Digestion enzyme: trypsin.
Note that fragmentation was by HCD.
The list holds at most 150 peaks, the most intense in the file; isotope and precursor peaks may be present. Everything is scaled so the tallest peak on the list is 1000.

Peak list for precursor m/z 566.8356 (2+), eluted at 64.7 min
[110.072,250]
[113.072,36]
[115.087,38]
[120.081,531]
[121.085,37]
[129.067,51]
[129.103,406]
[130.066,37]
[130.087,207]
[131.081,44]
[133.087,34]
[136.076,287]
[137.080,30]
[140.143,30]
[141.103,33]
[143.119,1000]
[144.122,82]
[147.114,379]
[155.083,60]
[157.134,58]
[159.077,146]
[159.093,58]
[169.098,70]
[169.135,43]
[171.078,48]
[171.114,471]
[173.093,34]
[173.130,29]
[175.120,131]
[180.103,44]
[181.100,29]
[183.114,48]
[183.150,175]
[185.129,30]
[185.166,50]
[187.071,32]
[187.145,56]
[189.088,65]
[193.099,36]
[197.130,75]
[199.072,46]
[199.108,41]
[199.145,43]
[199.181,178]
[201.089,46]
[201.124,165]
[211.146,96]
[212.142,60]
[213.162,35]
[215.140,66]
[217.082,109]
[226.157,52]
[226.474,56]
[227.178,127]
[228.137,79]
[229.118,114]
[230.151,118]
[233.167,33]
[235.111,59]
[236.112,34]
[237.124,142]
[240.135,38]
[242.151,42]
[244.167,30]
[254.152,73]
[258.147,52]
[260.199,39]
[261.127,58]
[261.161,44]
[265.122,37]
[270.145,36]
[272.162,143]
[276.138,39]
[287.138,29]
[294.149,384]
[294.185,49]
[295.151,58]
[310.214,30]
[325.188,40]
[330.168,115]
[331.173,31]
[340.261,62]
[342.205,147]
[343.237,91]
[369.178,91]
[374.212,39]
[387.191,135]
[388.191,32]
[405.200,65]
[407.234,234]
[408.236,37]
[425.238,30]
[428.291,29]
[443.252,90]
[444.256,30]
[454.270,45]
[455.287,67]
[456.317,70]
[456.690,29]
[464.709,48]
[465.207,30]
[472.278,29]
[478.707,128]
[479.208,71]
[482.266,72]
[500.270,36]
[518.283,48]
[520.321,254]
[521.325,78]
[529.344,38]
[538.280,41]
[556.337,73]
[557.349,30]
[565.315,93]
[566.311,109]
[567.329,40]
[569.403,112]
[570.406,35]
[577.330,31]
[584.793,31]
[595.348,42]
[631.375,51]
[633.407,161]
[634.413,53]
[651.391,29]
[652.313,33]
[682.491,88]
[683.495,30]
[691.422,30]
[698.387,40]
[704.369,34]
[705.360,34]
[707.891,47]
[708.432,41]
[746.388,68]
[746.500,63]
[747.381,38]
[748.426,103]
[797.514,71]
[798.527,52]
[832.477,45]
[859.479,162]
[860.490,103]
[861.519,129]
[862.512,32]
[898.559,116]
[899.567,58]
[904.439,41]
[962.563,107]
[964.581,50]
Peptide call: GLTDLLLIM[+15.9949]K
Assignment confidence: confident
Error: -0.6 ppm
Bond coverage: 8 of 9
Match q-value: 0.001
Precursor neutral mass: 1131.657 Da
Assignments: y_1-H2O 129.103, y_1-NH3 130.087, a_2 143.119, a_2 M+1 144.122, y_1 147.114, b_2 171.114, y_2-CH4SO 230.151, a_3 244.167, b_3-H2O 254.152, b_3 272.162, y_2-H2O 276.138, y_2 294.149, y_2 M+1 295.151, int LTD 330.168, int LTD M+1 331.173, int LLL 340.261, int DLL 342.205, y_3-CH4SO 343.237, b_4-H2O 369.178, int LIM[+15.9949] 374.212, b_4 387.191, b_4 M+1 388.191, y_3 407.234, y_3 M+1 408.236, int LTDL 443.252, int LTDL M+1 444.256, int DLLL 455.287, a_5 472.278, b_5-H2O 482.266, b_5 500.270, y_4 520.321, y_4 M+1 521.325, y_5-CH4SO 569.403, y_5-CH4SO M+1 570.406, b_6-H2O 595.348, y_5 633.407, y_5 M+1 634.413, y_6-CH4SO 682.491, y_6-CH4SO M+1 683.495, b_7-H2O 708.432, y_6 746.500, y_7-CH4SO 797.514, y_7 861.519, y_8 962.563